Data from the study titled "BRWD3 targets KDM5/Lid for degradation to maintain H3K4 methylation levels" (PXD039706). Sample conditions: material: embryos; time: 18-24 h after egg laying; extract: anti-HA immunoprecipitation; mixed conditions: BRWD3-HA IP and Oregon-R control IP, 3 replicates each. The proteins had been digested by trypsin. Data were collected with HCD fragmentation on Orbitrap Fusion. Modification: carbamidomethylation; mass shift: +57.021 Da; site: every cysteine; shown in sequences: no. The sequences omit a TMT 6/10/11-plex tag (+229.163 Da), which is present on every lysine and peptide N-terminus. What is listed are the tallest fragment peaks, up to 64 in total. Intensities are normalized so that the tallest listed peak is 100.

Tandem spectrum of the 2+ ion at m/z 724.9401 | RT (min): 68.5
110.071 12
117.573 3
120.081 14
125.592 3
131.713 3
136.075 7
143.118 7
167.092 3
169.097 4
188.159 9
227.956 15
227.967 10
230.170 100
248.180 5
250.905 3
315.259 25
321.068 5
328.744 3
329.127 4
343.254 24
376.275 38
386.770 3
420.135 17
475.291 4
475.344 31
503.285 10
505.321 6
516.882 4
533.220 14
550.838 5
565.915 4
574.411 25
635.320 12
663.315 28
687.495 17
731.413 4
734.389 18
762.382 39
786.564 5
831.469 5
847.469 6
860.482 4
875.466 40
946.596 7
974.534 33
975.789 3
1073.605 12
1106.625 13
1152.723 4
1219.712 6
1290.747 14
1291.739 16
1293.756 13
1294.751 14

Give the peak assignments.
y1: 376.275
y2: 475.344
y3: 574.411
y4: 687.495
y5: 786.564
y6: 946.596
y7: 1106.625
b1: 343.254
b2: 503.285
b3: 663.315
b4: 762.382
b5: 875.466
b6: 974.534
b7: 1073.605
a1: 315.259
a2: 475.291
a3: 635.320
a4: 734.389
a5: 847.469
internal CC: 321.068
internal CCV: 420.135
internal CCVI: 533.220
tag ion: 230.170

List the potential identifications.
ICCVIVVK - 0.99